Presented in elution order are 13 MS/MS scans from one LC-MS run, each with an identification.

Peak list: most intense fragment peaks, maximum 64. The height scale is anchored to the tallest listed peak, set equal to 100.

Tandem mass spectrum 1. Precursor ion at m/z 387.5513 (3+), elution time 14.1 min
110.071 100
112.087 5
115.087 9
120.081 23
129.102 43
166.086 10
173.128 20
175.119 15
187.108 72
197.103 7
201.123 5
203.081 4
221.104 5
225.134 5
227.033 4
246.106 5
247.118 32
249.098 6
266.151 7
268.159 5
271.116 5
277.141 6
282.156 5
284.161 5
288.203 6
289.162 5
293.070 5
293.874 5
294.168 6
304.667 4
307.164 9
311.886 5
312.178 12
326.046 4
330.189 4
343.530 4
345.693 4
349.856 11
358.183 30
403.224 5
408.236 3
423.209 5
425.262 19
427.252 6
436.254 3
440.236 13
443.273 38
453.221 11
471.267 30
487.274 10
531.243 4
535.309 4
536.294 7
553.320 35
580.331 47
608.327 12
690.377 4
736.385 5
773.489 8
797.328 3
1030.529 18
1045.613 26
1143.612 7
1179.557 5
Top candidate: SRNLHQHRL
Conf.: confident, 98%
PTMs: none
Precursor error: -0.2 ppm
Intensity explained: 42%
Cleavages seen: 5 of 8
Measured neutral mass: 1159.632 Da
Fragment matches: 110.071 = imm. H | 580.331 = a5 | 443.273 = a4 | 553.320 = y4 | 358.183 = b3 | 471.267 = b4 | 425.262 = y3 | 608.327 = b5 | 536.294 = y4-NH3 | 288.203 = y2 | 112.087 = imm. R-NH3 | 736.385 = b6 | 345.693 = y5++ | 304.667 = b5++ | 690.377 = y5 | 330.189 = a3 | 535.309 = y4-H2O | 408.236 = y3-NH3

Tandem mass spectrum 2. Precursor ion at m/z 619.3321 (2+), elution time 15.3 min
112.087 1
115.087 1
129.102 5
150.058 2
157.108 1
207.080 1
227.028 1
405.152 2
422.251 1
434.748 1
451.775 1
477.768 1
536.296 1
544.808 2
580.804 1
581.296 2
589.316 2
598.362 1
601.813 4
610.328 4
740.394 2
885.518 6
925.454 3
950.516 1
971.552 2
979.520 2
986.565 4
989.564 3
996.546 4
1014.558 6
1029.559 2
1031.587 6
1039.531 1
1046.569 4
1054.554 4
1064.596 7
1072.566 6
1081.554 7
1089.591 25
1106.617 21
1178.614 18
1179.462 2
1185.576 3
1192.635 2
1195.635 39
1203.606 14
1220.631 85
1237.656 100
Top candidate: RRFRASKEGM
Conf.: probable, 90%
PTMs: none
Precursor error: -1.1 ppm
Intensity explained: 34%
Cleavages seen: 5 of 9
Measured neutral mass: 1236.650 Da
Fragment matches: 1237.656 = precursor | 1081.554 = y9 | 1014.558 = b8-NH3 | 1031.587 = b8 | 885.518 = b7-NH3 | 610.328 = precursor-H2O++ | 925.454 = y8 | 544.808 = b9++ | 150.058 = y1 | 451.775 = b7++ | 536.296 = b9-NH3++ | 598.362 = b4-H2O | 207.080 = y2 | 112.087 = imm. R-NH3

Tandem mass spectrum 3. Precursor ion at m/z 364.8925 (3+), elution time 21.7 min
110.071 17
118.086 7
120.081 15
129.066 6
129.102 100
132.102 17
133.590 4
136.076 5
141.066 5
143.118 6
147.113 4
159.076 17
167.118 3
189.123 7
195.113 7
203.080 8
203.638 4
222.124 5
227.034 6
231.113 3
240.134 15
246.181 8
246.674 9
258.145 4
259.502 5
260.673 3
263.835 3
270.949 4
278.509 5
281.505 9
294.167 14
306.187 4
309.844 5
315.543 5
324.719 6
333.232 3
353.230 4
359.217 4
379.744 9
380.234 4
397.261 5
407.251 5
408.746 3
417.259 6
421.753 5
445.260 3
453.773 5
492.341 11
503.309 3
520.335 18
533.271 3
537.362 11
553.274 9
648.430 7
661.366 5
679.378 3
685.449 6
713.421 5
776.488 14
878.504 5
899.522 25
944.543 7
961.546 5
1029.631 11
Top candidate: HRIIKQQGL
Conf.: confident, 99%
PTMs: none
Precursor error: -0.6 ppm
Intensity explained: 26%
Cleavages seen: 7 of 8
Measured neutral mass: 1091.656 Da
Fragment matches: 520.335 = b4 | 132.102 = y1 | 110.071 = imm. H | 294.167 = b2 | 776.488 = b6 | 492.341 = a4 | 379.744 = b6-H2O++ | 648.430 = b5 | 944.543 = b8-NH3 | 189.123 = y2 | 324.719 = b5++ | 407.251 = b3 | 359.217 = precursor-NH3+++ | 380.234 = b6-NH3++ | 503.309 = b4-NH3 | 260.673 = b4++

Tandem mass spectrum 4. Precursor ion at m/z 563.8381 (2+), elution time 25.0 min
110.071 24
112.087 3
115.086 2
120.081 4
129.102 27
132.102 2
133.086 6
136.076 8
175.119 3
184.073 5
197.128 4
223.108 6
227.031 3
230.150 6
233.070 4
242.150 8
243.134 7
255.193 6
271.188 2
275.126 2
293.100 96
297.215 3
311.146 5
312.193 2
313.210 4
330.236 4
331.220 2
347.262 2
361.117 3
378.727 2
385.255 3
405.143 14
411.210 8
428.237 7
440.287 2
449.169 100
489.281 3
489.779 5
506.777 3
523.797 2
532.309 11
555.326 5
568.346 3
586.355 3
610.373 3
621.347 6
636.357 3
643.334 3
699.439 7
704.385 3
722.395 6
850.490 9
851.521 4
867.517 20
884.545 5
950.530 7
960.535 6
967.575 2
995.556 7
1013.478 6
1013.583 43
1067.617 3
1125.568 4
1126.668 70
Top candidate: RRDPLTKQI
Conf.: probable, 90%
PTMs: none
Precursor error: -0.2 ppm
Intensity explained: 26%
Cleavages seen: 4 of 8
Measured neutral mass: 1125.662 Da
Fragment matches: 1126.668 = precursor | 867.517 = b7 | 850.490 = b7-NH3 | 411.210 = b3-NH3 | 242.150 = y2-H2O | 428.237 = b3 | 699.439 = y6 | 243.134 = y2-NH3 | 621.347 = b5-NH3 | 722.395 = b6-NH3 | 489.779 = b8-NH3++ | 555.326 = precursor-NH3++ | 313.210 = b2 | 489.281 = b8-H2O++ | 112.087 = imm. R-NH3 | 132.102 = y1

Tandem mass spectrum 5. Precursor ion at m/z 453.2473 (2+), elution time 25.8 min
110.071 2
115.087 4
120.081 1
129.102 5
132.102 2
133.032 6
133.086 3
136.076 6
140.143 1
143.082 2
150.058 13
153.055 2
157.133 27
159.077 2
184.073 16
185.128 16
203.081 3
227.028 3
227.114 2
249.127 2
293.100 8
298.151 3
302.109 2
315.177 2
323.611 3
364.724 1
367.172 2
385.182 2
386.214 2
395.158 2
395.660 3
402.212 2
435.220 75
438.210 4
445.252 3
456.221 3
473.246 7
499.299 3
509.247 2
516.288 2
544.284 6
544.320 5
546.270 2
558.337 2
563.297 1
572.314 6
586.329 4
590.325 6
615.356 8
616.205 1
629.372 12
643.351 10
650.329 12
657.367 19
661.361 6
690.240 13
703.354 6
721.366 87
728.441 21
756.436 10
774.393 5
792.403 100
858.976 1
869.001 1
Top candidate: IAASRSAVM
Conf.: confident, 99%
PTMs: none
Precursor error: +0.0 ppm
Intensity explained: 60%
Cleavages seen: 8 of 8
Measured neutral mass: 904.480 Da
Fragment matches: 792.403 = y8 | 721.366 = y7 | 157.133 = a2 | 728.441 = a8 | 657.367 = b7 | 185.128 = b2 | 150.058 = y1 | 650.329 = y6 | 629.372 = a7 | 756.436 = b8 | 703.354 = y7-H2O | 774.393 = y8-H2O | 586.329 = b6 | 115.087 = int AA-CO | 499.299 = b5 | 315.177 = int ASR | 386.214 = int AASR | 558.337 = a6 | 159.077 = int AS | 402.212 = int ASRS | 249.127 = y2 | 143.082 = int AA | 546.270 = y5-NH3 | 563.297 = y5

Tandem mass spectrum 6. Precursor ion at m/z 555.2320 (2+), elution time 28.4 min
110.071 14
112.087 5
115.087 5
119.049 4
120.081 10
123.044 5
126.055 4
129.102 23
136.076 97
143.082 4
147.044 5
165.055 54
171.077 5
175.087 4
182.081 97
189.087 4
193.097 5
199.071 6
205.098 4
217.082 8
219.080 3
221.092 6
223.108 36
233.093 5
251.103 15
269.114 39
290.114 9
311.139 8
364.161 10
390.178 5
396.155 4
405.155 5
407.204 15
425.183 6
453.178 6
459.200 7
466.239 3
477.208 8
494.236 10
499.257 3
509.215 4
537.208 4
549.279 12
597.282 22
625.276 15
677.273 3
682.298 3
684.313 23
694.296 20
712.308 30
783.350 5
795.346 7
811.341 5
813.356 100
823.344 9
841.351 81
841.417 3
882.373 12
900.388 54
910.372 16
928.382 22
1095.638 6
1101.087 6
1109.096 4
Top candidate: SYRSMSESY
Conf.: confident, 99%
PTMs: none
Precursor error: -0.1 ppm
Intensity explained: 72%
Cleavages seen: 7 of 8
Measured neutral mass: 1108.449 Da
Fragment matches: 813.356 = a7 | 136.076 = imm. Y | 182.081 = y1 | 841.351 = b7 | 900.388 = a8 | 269.114 = y2 | 223.108 = a2 | 712.308 = b6 | 684.313 = a6 | 597.282 = a5 | 928.382 = b8 | 694.296 = b6-H2O | 910.372 = b8-H2O | 407.204 = b3 | 251.103 = b2 | 625.276 = b5 | 494.236 = b4 | 823.344 = b7-H2O | 477.208 = b4-NH3 | 217.082 = int SE | 199.071 = int SE-H2O | 233.093 = b2-H2O | 390.178 = b3-NH3 | 112.087 = imm. R-NH3 | 189.087 = int SE-CO | 219.080 = int SM | 466.239 = a4

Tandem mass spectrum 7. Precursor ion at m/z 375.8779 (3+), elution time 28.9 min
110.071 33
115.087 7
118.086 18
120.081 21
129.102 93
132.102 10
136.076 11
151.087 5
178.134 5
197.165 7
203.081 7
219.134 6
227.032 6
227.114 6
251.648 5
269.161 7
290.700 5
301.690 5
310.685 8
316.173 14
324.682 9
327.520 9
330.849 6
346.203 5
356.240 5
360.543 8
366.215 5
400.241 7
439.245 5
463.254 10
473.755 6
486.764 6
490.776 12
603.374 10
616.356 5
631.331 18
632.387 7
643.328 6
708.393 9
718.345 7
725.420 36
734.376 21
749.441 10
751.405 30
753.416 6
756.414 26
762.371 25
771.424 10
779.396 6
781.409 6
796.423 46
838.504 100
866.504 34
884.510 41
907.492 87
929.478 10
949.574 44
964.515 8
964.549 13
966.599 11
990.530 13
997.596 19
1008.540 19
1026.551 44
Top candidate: SRRFTMKTV
Conf.: confident, 99%
PTMs: none
Precursor error: -0.5 ppm
Intensity explained: 25%
Cleavages seen: 5 of 8
Measured neutral mass: 1124.612 Da
Fragment matches: 907.492 = b7 | 751.405 = a6 | 762.371 = b6-NH3 | 120.081 = imm. F | 1008.540 = b8 | 631.331 = b5-NH3 | 118.086 = y1 | 316.173 = b5-NH3++ | 990.530 = b8-H2O | 324.682 = b5++ | 400.241 = b3 | 779.396 = b6 | 219.134 = y2 | 227.114 = b2-NH3

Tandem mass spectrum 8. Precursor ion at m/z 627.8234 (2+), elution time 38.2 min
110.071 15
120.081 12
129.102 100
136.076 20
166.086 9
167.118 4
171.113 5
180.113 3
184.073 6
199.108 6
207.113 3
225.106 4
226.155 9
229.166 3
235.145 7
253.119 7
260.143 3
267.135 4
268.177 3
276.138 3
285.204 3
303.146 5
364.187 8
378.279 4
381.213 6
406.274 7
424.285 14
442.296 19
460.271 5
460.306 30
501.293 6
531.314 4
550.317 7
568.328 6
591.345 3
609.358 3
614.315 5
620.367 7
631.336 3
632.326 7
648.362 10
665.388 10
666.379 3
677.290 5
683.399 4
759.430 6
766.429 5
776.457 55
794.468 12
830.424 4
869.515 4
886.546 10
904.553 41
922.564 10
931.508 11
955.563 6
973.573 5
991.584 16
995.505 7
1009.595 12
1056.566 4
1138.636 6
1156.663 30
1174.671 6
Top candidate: KMPKM[+15.9949]KMPTF
Conf.: probable, 85%
PTMs: oxidation on M5
Precursor error: -1.0 ppm
Intensity explained: 11%
Cleavages seen: 5 of 9
Measured neutral mass: 1253.632 Da
Fragment matches: 120.081 = imm. F | 931.508 = y8-CH4SO | 166.086 = y1 | 364.187 = y3 | 632.326 = b5 | 995.505 = y8 | 568.328 = b5-CH4SO | 614.315 = b5-H2O | 267.135 = y2 | 260.143 = b2

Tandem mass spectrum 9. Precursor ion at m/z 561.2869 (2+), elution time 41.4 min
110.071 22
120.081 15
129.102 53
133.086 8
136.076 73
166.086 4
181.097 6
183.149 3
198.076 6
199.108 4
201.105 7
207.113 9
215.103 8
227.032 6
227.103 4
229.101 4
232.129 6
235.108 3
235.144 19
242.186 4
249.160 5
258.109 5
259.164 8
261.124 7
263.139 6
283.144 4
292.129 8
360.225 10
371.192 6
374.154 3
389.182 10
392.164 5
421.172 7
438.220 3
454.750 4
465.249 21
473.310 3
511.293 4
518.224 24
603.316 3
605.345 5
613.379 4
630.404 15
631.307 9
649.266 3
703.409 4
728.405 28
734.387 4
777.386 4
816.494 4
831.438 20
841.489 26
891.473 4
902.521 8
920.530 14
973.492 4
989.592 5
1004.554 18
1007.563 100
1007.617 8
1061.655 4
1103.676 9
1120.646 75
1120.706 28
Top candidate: MPYQEIKNV
Conf.: confident, 98%
PTMs: none
Precursor error: +0.5 ppm
Intensity explained: 16%
Cleavages seen: 5 of 8
Measured neutral mass: 1120.559 Da
Fragment matches: 136.076 = imm. Y | 360.225 = y3 | 215.103 = y2-NH3 | 201.105 = a2 | 232.129 = y2 | 392.164 = b3 | 973.492 = y8-NH3 | 229.101 = b2 | 374.154 = b3-H2O | 649.266 = b5 | 473.310 = y4

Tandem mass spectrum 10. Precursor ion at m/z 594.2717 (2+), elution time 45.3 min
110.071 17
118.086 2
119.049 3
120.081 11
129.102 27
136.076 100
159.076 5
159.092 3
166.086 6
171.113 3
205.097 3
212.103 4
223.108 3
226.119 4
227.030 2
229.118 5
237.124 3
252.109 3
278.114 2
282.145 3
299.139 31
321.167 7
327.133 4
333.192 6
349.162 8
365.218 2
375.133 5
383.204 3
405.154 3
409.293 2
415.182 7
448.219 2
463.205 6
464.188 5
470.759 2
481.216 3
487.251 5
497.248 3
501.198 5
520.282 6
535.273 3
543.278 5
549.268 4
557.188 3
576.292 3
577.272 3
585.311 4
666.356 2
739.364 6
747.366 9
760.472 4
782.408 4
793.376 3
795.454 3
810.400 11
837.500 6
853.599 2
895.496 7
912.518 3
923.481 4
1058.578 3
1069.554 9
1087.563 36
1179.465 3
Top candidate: YYNPTTDKW
Conf.: confident, 99%
PTMs: none
Precursor error: -0.5 ppm
Intensity explained: 37%
Cleavages seen: 6 of 8
Measured neutral mass: 1186.529 Da
Fragment matches: 136.076 = imm. Y | 299.139 = a2 | 747.366 = y6 | 415.182 = int PTTD | 333.192 = y2 | 543.278 = int PTTDK | 327.133 = b2 | 549.268 = y4 | 159.092 = imm. W | 205.097 = y1 | 448.219 = y3

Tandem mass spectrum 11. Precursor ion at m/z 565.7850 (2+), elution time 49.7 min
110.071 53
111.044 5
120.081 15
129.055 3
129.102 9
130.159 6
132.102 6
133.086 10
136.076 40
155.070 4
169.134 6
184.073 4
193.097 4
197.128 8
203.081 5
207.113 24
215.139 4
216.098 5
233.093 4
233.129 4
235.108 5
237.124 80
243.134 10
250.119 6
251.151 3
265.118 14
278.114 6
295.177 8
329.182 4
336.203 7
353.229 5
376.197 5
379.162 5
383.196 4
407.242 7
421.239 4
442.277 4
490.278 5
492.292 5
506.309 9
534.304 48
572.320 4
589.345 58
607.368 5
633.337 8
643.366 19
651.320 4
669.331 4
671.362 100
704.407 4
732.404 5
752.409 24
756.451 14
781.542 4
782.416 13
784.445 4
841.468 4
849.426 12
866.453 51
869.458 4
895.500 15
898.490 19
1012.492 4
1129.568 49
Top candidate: TYNYPVRAF
Conf.: confident, 99%
PTMs: none
Precursor error: -0.2 ppm
Intensity explained: 37%
Cleavages seen: 5 of 8
Measured neutral mass: 1129.555 Da
Fragment matches: 237.124 = y2 | 589.345 = y5 | 866.453 = y7 | 136.076 = imm. Y | 752.409 = y6 | 120.081 = imm. F | 265.118 = b2 | 849.426 = y7-NH3 | 295.177 = y5++ | 379.162 = b3 | 376.197 = y3-NH3 | 353.229 = int PVR | 492.292 = y4 | 572.320 = y5-NH3 | 1012.492 = y8-NH3
Likely also present: SFIERVHEL/2 at m/z 565.30, with 132.102 = y1 | 235.108 = b2 | 633.337 = b5 | 732.404 = b6 | 782.416 = y6 | 869.458 = b7 | 895.500 = y7

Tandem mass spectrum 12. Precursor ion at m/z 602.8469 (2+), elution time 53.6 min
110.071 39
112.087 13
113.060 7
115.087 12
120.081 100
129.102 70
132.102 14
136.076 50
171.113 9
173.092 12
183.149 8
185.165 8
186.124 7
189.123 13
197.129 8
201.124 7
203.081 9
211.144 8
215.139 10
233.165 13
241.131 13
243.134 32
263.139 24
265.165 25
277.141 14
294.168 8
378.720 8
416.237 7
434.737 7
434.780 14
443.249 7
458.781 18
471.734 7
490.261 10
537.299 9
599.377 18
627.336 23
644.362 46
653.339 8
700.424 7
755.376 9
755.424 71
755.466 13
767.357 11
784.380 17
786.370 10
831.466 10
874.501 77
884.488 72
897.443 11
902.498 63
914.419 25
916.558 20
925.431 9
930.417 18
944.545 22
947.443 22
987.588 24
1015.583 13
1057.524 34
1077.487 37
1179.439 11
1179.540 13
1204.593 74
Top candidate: KRWKTMLEL
Conf.: probable, 90%
PTMs: none
Precursor error: -0.5 ppm
Intensity explained: 11%
Cleavages seen: 5 of 8
Measured neutral mass: 1203.679 Da
Fragment matches: 243.134 = y2-H2O | 944.545 = b7 | 916.558 = a7 | 599.377 = b4 | 132.102 = y1 | 112.087 = imm. R-NH3 | 831.466 = b6 | 537.299 = b8++ | 416.237 = b6++ | 700.424 = b5

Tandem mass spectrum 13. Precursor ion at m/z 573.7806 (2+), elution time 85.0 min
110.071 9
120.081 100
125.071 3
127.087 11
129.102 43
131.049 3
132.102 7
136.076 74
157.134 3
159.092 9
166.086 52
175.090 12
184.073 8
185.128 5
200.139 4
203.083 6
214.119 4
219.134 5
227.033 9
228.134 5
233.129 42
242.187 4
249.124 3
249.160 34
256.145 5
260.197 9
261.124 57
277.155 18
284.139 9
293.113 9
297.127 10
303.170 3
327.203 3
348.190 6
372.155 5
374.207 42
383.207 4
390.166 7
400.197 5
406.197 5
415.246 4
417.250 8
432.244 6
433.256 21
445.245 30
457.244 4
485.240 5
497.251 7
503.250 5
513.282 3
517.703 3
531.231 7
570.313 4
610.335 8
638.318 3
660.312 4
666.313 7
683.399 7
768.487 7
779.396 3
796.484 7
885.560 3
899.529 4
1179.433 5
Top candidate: IYEPYLAMF
Conf.: confident, 99%
PTMs: none
Precursor error: -0.1 ppm
Intensity explained: 50%
Cleavages seen: 7 of 8
Measured neutral mass: 1145.547 Da
Fragment matches: 120.081 = imm. F | 136.076 = imm. Y | 166.086 = y1 | 374.207 = int PYL | 249.160 = a2 | 445.245 = int PYLA | 277.155 = b2 | 297.127 = y2 | 390.166 = int YEP | 666.313 = b5 | 348.190 = int YLA | 406.197 = b3 | 503.250 = b4 | 485.240 = b4-H2O | 372.155 = int YEP-H2O | 638.318 = a5 | 779.396 = b6

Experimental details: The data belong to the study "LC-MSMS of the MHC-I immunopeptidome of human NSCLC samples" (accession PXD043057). Sample source (organism): Homo sapiens. Experimental condition: material: lung tumor tissue; clinical group: non-small cell lung carcinoma; extract: MHC class I immunoprecipitation (W6/32), eluted peptides. Enzyme field: none; sample not digested. MS used: orbitrap.